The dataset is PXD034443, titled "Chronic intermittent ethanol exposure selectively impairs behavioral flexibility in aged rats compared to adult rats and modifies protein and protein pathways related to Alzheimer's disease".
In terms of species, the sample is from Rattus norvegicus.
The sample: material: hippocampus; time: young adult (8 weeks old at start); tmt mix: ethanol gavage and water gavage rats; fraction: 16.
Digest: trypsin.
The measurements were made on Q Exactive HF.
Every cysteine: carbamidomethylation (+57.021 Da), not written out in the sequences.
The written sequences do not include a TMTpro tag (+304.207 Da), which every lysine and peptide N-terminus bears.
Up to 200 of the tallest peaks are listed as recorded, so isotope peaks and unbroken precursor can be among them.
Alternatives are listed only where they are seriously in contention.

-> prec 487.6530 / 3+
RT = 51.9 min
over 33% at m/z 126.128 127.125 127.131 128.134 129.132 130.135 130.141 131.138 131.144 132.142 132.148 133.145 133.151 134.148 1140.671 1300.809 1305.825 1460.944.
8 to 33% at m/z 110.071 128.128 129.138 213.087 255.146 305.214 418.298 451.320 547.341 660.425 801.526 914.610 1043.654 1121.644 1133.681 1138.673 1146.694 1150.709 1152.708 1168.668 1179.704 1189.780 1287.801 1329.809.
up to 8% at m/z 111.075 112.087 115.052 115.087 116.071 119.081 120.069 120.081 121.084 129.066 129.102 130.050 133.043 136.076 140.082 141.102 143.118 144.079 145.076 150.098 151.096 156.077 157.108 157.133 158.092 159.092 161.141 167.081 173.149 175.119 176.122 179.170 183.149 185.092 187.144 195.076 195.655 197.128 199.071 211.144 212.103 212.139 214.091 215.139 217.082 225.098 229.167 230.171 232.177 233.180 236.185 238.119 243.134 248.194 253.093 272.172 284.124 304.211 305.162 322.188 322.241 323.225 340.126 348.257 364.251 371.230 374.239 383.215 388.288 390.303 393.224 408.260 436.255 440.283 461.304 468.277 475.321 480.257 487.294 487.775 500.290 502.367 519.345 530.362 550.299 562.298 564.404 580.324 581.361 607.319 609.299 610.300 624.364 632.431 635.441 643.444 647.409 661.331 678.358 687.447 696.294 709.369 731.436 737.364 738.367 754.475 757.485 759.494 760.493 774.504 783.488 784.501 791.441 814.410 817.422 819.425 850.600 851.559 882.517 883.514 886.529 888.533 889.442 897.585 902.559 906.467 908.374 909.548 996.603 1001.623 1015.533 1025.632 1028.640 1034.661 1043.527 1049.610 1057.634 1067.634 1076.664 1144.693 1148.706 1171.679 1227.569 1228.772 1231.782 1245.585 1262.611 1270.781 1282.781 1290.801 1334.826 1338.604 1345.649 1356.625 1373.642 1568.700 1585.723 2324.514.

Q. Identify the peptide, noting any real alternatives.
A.
1. LEIPKPR: 99%

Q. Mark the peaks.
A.
* 175.119 = y1+
* 272.172 = y2+
* 801.526 = y4+
* 914.610 = y5+
* 1043.654 = y6+
* 418.298 = b1+
* 547.341 = b2+
* 660.425 = b3+
* 757.485 = b4+
* 1189.780 = b5+
* 157.108 = y1-H2O+
* 158.092 = y1-NH3+
* 255.146 = y2-NH3+
* 687.447 = y3-NH3+
* 784.501 = y4-NH3+
* 897.585 = y5-NH3+
* 390.303 = a1+
* 519.345 = a2+
* 632.431 = a3+
* 1460.944 = p+
* 112.087 = Imm-R-NH3
* 305.214 = whole tag
* 126.128 = reporter ion
* 127.125 = reporter ion
* 127.131 = reporter ion
* 128.128 = reporter ion
* 128.134 = reporter ion
* 129.132 = reporter ion
* 129.138 = reporter ion
* 130.135 = reporter ion
* 130.141 = reporter ion
* 131.138 = reporter ion
* 131.144 = reporter ion
* 132.142 = reporter ion
* 132.148 = reporter ion
* 133.145 = reporter ion
* 133.151 = reporter ion
* 134.148 = reporter ion
* 176.122 = y1+ isotope